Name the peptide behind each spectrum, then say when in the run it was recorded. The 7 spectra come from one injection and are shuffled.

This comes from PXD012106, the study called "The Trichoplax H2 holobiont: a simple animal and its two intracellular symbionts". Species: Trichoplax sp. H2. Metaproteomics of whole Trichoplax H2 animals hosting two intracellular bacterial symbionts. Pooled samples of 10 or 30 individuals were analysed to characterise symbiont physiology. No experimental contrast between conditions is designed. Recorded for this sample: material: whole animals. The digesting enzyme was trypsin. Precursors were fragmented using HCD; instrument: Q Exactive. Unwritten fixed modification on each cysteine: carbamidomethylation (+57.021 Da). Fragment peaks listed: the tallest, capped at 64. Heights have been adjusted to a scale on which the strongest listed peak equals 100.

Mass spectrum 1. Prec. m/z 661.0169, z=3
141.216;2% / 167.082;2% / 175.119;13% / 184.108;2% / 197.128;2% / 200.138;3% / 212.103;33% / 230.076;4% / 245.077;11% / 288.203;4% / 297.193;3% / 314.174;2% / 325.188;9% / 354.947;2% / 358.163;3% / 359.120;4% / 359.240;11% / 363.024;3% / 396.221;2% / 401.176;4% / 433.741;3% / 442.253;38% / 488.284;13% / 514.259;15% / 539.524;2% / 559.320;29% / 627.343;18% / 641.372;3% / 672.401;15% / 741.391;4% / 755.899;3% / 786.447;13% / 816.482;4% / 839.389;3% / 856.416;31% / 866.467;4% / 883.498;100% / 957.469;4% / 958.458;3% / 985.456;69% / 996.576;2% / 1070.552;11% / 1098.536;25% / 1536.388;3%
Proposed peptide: REDLLNDEIPNIAEALR - high, 99%
Fragment assignments: 175.119 y1 | 184.108 internal-PN-CO | 212.103 internal-PN | 230.076 internal-ND | 245.077 internal-ED | 288.203 y2 | 314.174 b5^2+ | 325.188 internal-IPN | 358.163 internal-EDL | 359.120 internal-NDE | 359.240 y3 | 396.221 internal-PNIA | 401.176 b3 | 433.741 y8-NH3^2+ | 442.253 y8^2+ | 488.284 y4 | 514.259 b4 | 559.320 y5 | 627.343 b5 | 672.401 y6 | 741.391 b6 | 786.447 y7 | 839.389 b7-NH3 | 856.416 b7 | 866.467 y8-NH3 | 883.498 y8 | 957.469 a8 | 985.456 b8 | 996.576 y9 | 1070.552 a9 | 1098.536 b9
tR = 373.9 min

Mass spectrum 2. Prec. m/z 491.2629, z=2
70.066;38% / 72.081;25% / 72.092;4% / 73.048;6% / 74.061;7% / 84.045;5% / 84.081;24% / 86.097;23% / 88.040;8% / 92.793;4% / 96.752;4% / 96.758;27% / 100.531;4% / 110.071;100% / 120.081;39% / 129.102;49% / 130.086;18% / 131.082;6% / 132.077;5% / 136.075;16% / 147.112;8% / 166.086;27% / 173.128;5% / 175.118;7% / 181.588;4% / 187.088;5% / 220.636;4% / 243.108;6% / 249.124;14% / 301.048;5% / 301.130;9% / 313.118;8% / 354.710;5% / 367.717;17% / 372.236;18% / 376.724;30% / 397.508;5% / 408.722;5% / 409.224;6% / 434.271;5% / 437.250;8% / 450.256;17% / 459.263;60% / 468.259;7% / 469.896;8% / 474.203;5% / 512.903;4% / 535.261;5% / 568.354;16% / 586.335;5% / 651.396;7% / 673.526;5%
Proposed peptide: SKRPVTM[+15.9949]F - fairly high, 95%
Fragment assignments: 70.066 imm P | 72.081 imm V | 74.061 imm T | 84.081 imm K-NH3 | 120.081 imm F | 166.086 y1 | 249.124 y2-CH4SO | 313.118 y2 | 372.236 b3 | 408.722 b7^2+ | 459.263 p-CH4SO^2+ | 568.354 b5 | 651.396 b6-H2O
tR = 49.0 min

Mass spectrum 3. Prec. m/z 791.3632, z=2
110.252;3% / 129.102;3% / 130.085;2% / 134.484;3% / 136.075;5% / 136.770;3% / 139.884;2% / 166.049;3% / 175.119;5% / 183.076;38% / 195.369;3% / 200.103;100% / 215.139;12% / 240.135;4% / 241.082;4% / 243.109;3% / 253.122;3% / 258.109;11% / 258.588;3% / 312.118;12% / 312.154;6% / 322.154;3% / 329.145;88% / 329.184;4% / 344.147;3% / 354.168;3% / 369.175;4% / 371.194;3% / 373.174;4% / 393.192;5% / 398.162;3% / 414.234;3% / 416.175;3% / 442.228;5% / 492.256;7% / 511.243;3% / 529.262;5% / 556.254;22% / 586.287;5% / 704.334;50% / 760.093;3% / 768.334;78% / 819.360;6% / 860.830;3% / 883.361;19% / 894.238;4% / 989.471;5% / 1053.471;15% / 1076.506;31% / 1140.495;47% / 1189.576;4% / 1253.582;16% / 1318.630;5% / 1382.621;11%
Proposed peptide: AQEISGLDPDYAM[+15.9949]R - high, 99%
Fragment assignments: 136.075 imm Y | 175.119 y1 | 183.076 b2-NH3 | 200.103 b2 | 258.109 internal-QE | 312.118 b3-NH3 | 322.154 y2 | 329.145 b3 | 371.194 internal-QEI | 373.174 internal-SGLD | 393.192 y3 | 414.234 a4 | 442.228 b4 | 492.256 y4-CH4SO | 529.262 b5 | 556.254 y4 | 586.287 b6 | 704.334 y6-CH4SO | 768.334 y6 | 819.360 y7-CH4SO | 883.361 y7 | 989.471 y9-CH4SO | 1053.471 y9 | 1076.506 y10-CH4SO | 1140.495 y10 | 1189.576 y11-CH4SO | 1253.582 y11 | 1318.630 y12-CH4SO | 1382.621 y12
tR = 161.4 min

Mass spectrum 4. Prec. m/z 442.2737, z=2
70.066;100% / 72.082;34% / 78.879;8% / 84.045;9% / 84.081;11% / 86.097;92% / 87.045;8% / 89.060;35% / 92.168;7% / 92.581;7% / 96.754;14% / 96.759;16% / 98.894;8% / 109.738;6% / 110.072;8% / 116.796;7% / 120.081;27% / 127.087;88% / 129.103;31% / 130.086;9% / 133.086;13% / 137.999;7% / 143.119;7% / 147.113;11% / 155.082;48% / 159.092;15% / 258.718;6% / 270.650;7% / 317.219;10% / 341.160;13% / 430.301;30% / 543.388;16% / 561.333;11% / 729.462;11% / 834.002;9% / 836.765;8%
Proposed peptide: GPWILGIK - high, 99%
Fragment assignments: 70.066 imm P | 84.081 imm K-NH3 | 86.097 imm L/I | 127.087 a2 | 129.103 y1-H2O | 130.086 y1-NH3 | 147.113 y1 | 155.082 b2 | 159.092 imm W | 317.219 y3 | 341.160 b3 | 430.301 y4 | 543.388 y5 | 729.462 y6
tR = 226.1 min

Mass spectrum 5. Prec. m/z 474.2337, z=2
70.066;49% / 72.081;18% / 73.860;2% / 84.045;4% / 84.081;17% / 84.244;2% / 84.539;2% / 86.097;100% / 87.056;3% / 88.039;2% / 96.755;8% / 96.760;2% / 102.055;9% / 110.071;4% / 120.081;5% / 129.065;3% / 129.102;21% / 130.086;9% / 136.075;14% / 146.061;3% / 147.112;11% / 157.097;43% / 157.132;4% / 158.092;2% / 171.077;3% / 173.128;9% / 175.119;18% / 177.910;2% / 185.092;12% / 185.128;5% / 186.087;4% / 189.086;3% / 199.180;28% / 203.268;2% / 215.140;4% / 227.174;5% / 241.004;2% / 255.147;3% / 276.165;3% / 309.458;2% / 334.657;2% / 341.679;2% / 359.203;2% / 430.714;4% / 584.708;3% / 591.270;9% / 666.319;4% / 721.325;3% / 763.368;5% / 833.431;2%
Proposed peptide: SPPSGAEFR - fairly high, 95%
Fragment assignments: 70.066 imm P | 84.045 imm E-H2O | 102.055 imm E | 120.081 imm F | 157.097 a2 | 158.092 y1-NH3 | 175.119 y1 | 185.092 b2 | 430.714 y8^2+ | 666.319 y6 | 763.368 y7
tR = 59.4 min

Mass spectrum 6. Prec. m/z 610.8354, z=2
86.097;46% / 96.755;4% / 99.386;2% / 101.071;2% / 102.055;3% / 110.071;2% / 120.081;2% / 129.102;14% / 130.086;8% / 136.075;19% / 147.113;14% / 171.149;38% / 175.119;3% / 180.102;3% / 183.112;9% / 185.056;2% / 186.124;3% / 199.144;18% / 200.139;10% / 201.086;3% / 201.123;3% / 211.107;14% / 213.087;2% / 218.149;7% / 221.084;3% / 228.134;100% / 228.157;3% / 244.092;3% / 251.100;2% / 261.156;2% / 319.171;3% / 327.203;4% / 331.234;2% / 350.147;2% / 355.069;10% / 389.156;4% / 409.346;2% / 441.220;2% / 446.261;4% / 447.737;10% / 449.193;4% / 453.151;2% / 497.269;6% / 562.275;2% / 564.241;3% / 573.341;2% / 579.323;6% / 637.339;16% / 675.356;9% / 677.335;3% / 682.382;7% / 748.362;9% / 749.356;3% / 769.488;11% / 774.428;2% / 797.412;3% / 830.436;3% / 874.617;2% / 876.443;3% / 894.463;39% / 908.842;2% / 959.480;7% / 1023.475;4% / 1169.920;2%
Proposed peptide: LNVPDHVDLAK - high, 99%
Fragment assignments: 86.097 imm L/I | 110.071 imm H | 129.102 y1-H2O | 130.086 y1-NH3 | 147.113 y1 | 200.139 a2 | 201.123 y2-NH3 | 211.107 b2-NH3 | 213.087 internal-PD | 218.149 y2 | 228.134 b2 | 327.203 b3 | 331.234 y3 | 350.147 internal-PDH | 446.261 y4 | 447.737 y8^2+ | 497.269 y9^2+ | 564.241 internal-PDHVD | 682.382 y6 | 797.412 y7 | 876.443 y8-H2O | 894.463 y8
tR = 133.9 min

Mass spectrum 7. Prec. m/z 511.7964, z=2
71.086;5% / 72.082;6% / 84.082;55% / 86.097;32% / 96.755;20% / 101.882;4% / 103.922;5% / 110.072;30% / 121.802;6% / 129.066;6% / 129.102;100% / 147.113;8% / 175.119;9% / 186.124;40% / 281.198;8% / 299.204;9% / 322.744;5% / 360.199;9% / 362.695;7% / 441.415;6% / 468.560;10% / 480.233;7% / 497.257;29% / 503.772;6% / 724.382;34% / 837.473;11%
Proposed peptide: GKINLHANR - high, 99%
Fragment assignments: 84.082 imm K-NH3 | 86.097 imm L/I | 110.072 imm H | 175.119 y1 | 186.124 b2 | 281.198 b3-H2O | 299.204 b3 | 360.199 y3 | 362.695 y6^2+ | 480.233 y4-NH3 | 497.257 y4 | 724.382 y6 | 837.473 y7
tR = 38.6 min